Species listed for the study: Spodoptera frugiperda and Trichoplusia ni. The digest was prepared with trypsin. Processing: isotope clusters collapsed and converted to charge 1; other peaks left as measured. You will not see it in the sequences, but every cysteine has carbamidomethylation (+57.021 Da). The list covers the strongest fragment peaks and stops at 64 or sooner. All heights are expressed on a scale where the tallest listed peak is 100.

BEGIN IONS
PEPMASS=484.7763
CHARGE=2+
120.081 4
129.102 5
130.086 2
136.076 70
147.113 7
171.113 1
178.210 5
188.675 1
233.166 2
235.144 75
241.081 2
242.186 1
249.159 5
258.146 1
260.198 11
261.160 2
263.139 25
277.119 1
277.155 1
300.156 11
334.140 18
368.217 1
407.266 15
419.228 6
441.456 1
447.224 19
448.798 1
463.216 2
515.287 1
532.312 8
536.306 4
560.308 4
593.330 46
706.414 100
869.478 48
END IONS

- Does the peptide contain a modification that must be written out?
  No.

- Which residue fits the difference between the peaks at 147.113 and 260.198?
  gap=113.085; residue=leucine or isoleucine (L/I); residue mass=113.084

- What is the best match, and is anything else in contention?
  VYLGEFLK, probability 99%

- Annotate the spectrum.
  F immonium at 120.081, y1-H2O at 129.102, y1-NH3 at 130.086, Y immonium at 136.076, y1 at 147.113, internal LG at 171.113, internal FL-CO at 233.166, a2 at 235.144, y2-H2O at 242.186, internal YL-CO at 249.159, y2 at 260.198, internal FL at 261.160, b2 at 263.139, internal EF at 277.119, internal YL at 277.155, internal LGE at 300.156, internal GEF at 334.140, y3 at 407.266, internal LGEF at 447.224, internal YLGE at 463.216, y4 at 536.306, y5 at 593.330, y6 at 706.414, y7 at 869.478

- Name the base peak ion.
  The ion at m/z 706.414 is y6, corresponding to the last 6 residues (LGEFLK), charge 1+.

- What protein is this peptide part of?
  Uncharacterized protein LOC113505133 isoform X6 (LOC113505133, A0A7E5WT69, Trichoplusia ni), residues 1281 to 1288.